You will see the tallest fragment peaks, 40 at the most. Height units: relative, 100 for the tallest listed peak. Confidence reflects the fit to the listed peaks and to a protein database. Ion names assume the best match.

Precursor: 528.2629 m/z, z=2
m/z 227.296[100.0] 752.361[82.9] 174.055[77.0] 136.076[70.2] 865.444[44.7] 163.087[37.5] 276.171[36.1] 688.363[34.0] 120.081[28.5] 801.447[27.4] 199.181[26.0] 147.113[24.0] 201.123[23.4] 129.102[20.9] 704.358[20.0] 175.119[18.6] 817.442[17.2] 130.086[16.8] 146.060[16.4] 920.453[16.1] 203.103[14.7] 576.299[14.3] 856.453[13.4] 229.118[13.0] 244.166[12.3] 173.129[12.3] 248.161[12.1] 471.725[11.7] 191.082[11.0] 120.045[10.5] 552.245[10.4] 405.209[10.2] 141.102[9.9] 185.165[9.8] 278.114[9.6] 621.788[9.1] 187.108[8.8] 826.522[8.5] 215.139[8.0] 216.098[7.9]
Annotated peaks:
- 136.08: immonium Y
- 175.12: y(1)
- 276.17: y(2)
- 405.21: y(3)
- 552.25: b(4)
Interpretation: M[+15.9949]YLQVETR, outside chance, 15% or QLYIM[+15.9949]SER, outside chance, 10%
Observed mass: 1054.511 Da

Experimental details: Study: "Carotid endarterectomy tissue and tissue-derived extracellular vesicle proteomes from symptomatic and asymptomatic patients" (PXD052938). organism=Homo sapiens. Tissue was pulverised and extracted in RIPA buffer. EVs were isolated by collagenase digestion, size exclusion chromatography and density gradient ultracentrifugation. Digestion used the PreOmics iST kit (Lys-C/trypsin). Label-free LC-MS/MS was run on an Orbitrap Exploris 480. The digesting enzyme was trypsin. The fragmentation method was HCD, and the measurements were made on Orbitrap Exploris 480.